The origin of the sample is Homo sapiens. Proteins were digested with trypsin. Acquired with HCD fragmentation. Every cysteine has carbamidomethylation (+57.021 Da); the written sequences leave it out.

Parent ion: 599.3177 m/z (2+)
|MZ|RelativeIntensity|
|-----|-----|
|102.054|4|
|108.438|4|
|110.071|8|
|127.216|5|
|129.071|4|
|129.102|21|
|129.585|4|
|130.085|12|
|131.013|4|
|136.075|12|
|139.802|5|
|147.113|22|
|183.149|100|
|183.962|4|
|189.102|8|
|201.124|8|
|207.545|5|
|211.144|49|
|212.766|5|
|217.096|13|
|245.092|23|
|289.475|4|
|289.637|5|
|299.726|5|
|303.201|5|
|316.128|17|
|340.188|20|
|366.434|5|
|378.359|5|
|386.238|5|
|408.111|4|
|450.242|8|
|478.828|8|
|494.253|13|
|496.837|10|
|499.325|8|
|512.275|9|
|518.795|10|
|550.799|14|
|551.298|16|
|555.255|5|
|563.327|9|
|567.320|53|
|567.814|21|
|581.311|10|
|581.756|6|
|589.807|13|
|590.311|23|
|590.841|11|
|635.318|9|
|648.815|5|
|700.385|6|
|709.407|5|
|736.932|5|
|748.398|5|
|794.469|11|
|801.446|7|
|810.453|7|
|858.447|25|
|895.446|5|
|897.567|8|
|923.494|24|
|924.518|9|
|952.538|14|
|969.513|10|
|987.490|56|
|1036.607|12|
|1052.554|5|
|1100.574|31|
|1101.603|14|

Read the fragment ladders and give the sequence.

The precursor's neutral mass is 1196.621 Da, given m/z 599.3177 and charge 2+.

From a start of water plus a proton (19.018), the y ions read from the C-terminal end:
y1 147.113: +128.095 = K
y? 303.201: +156.088 = a gap that could be R, or G + V
y? 450.242: +147.041 = M(+15.99)
y? 563.327: +113.085 = L/I
y? 700.385: +137.058 = H
y? 858.447: +158.062 = a gap that could be A + S, or G + T
y? 987.490: +129.043 = E
y? 1100.574: +113.084 = L/I
Last y -> MH+ (whole peptide): 97.05 = P

From a start of one proton (1.007), the b ions read from the N-terminal end:
b2 211.144: +210.137 = a gap that could be L/I + P
b3 340.188: +129.044 = E
b? 635.318: +295.130 = a gap, left open
b? 748.398: +113.080 = L/I
b? 895.446: +147.048 = M(+15.99)
What is left from the last b ion to MH+ less water: 284.17 = a gap that could be Q + R

Putting the steps together: PLE(158.062 Da)HLM[Oxidation](156.088 Da)K. This is not a full sequence. Leu and Ile weigh the same, so both are written L.

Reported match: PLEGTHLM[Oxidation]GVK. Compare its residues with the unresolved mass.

158.062 Da is GT, whose residues add up to 158.069.
156.088 Da is GV, whose residues add up to 156.090.
Whole peptide: calculated 1196.622 Da, measured 1196.621.

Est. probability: 99%
What each peak is: immonium E (102.054); immonium H (110.071); y1-H2O (129.102); y1-NH3 (130.085); y1 (147.113); a2 (183.149); b2 (211.144); y3 (303.201); b3 (340.188); y4-CH4SO (386.238); y4 (450.242); y9++ (494.253); y5-CH4SO (499.325); y10-CH4SO++ (518.795); y10++ (550.799); y10++ isotope (551.298); y5 (563.327); parent-CH4SO++ (567.320); parent-H2O++ (590.311); b6 (635.318); y6 (700.385); b7 (748.398); y8 (858.447); b8 (895.446); y9-CH4SO (923.494); y9 (987.490); y10 (1100.574)